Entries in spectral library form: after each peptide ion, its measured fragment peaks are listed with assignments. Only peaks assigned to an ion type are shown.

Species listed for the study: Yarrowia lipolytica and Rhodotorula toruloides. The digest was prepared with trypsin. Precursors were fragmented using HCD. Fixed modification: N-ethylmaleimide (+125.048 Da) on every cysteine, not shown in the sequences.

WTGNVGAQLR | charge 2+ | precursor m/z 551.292
159.091 41 imm. W
175.119 14 y1
260.139 15 a2
273.119 3 internal-TGN
288.134 18 b2
288.203 5 y2
327.146 4 b3-H2O
416.262 7 y3
442.172 13 b4-NH3
459.199 3 b4
487.299 11 y4
530.276 4 a5
541.242 5 b5-NH3
542.294 12 precursor-H2O(2+)
542.782 20 precursor-NH3(2+)
544.321 82 y5
558.267 5 b5
598.263 4 b6-NH3
643.391 22 y6
757.434 15 y7
797.432 4 y8-NH3
814.454 100 y8
915.501 51 y9
Assignment confidence: 99%

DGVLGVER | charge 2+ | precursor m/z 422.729
129.101 3 internal-GV-CO
145.060 3 a2
157.096 1 internal-GV
173.054 9 b2
175.118 11 y1
244.128 11 a3
270.179 1 internal-GVL
272.123 28 b3
287.133 3 y2-NH3
287.171 4 y5(2+)
304.161 3 y2
403.228 5 y3
443.222 2 y4-NH3
460.250 74 y4
555.323 1 y5-H2O
556.307 4 y5-NH3
573.334 100 y5
672.405 3 y6
729.424 1 y7
Assignment confidence: 99%

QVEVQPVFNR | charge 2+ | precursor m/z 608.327
175.119 3 y1
200.138 25 a2
210.122 11 b2-H2O
211.107 13 b2-NH3
228.133 14 b2
229.118 3 internal-VE
289.161 4 y2
316.676 3 y5(2+)
339.165 14 b3-H2O
340.149 18 b3-NH3
357.175 13 b3
436.227 7 y3
438.233 6 b4-H2O
439.218 9 b4-NH3
456.246 6 b4
535.297 4 y4
566.291 7 b5-H2O
584.297 3 b5
599.321 79 precursor-H2O(2+)
615.322 6 y5-NH3
632.350 100 y5
743.381 11 y6-NH3
760.408 34 y6
859.477 28 y7
970.512 4 y8-H2O
971.494 3 y8-NH3
988.519 59 y8
Assignment confidence: 99%

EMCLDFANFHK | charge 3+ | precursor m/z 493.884
110.071 9 imm. H
120.080 26 imm. F
130.086 5 y1-NH3
147.113 9 y1
201.123 4 internal-LD-CO
229.118 5 internal-LD
233.095 15 a2
235.107 17 internal-DF-CO
243.080 11 b2-H2O
263.102 5 internal-DF
266.161 6 y2-H2O
273.145 4 y4(2+)
284.172 16 y2
285.134 4 internal-FH
308.663 7 y5(2+)
314.153 100 internal-CL-CO
332.109 4 internal-MC-CO
342.148 16 internal-CL
360.105 4 internal-MC
382.198 28 y6(2+)
407.190 33 y9(3+)
431.239 9 y3
439.711 51 y7(2+)
450.870 7 y10(3+)
457.175 32 internal-CLD
471.137 38 b3-H2O
487.248 4 y8-H2O(2+)
496.253 42 y8(2+)
527.272 4 y4-H2O
528.257 7 y4-NH3
545.283 27 y4
599.295 4 y5-NH3
601.274 5 y9-H2O(2+)
601.770 6 y9-NH3(2+)
604.242 4 internal-CLDF
610.282 93 y9(2+)
616.320 43 y5
675.799 4 y10(2+)
699.242 4 b5-H2O
763.387 38 y6
860.403 6 y7-H2O
861.388 6 y7-NH3
878.413 79 y7
991.493 8 y8
Assignment confidence: 99%

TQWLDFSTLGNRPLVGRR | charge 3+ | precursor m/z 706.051
159.091 4 imm. W
175.118 8 y1
202.119 2 a2
212.102 2 b2-H2O
213.086 1 b2-NH3
230.112 33 b2
415.199 2 internal-WLD
416.192 10 b3
484.298 1 y8(2+)
512.810 5 y9(2+)
529.276 3 b4
569.353 3 y10(2+)
619.875 3 y11(2+)
629.682 9 y16(3+)
644.302 2 b5
663.391 12 y12(2+)
672.368 3 y17(3+)
700.045 7 precursor-H2O(3+)
727.921 2 y13-H2O(2+)
728.411 2 y13-NH3(2+)
736.925 27 y13(2+)
785.434 4 y14-H2O(2+)
785.924 6 y14-NH3(2+)
794.438 38 y14(2+)
841.973 4 y15-H2O(2+)
842.465 5 y15-NH3(2+)
850.980 42 y15(2+)
935.013 10 y16-H2O(2+)
944.020 100 y16(2+)
971.516 3 b17(2+)
999.536 2 y17-NH3(2+)
Assignment confidence: 99%

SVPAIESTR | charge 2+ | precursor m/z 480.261
159.113 21 a2
169.097 12 b2-H2O
175.119 2 y1
187.108 5 b2
282.181 3 internal-PAI
363.199 4 y3
387.212 100 y7(2+)
411.224 1 internal-PAIE
492.242 10 y4
605.326 24 y5
676.363 17 y6
773.415 37 y7
Assignment confidence: 99%